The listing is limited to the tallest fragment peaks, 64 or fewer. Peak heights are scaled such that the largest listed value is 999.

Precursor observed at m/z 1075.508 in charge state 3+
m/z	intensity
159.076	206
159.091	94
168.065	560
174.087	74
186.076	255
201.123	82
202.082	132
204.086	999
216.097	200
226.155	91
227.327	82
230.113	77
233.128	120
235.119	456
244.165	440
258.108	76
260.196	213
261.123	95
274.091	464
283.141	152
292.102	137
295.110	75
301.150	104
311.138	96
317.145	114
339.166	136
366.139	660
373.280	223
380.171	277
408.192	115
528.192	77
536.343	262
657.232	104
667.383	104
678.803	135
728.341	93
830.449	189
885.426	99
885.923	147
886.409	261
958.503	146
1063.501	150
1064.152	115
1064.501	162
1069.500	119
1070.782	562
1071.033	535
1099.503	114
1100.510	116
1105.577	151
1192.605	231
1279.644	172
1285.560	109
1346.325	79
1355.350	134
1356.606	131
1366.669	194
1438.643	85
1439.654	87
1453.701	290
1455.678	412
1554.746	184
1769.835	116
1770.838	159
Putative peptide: NSVDELNNNVE(cam)AVSQTSSSSFQYMYLLK 90%
Mods: carbamidomethylation on E11
Theoretical neutral mass: 3223.4979 Da
Intensity explained: 39%
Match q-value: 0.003
Assignments:
m/z 1455.678: b13
m/z 1453.701: y12
m/z 536.343: y4
m/z 1192.605: y9
m/z 373.280: y3
m/z 260.196: y2
m/z 1366.669: y11
m/z 830.449: y6
m/z 1554.746: y13
m/z 1279.644: y10
m/z 1770.838: y15+i
m/z 283.141: b3-18
m/z 1105.577: y8
m/z 1063.501: y18(2+)
m/z 885.923: y15(2+)+i
m/z 958.503: y7
m/z 202.082: b2
m/z 1356.606: b12
m/z 1069.500: p-18(3+)
m/z 1100.510: b10+i
m/z 1769.835: y15
m/z 408.192: internal MYL
m/z 1099.503: b10
m/z 317.145: internal SQT
m/z 1285.560: b11
m/z 301.150: b3
m/z 667.383: y5
m/z 885.426: y15(2+)
m/z 1439.654: b13-17+i
m/z 1438.643: b13-17
m/z 528.192: b5-17
m/z 174.087: a2

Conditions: Sample details: material: plasma. Proteins were subjected to digestion with trypsin. Method used for fragmentation: HCD.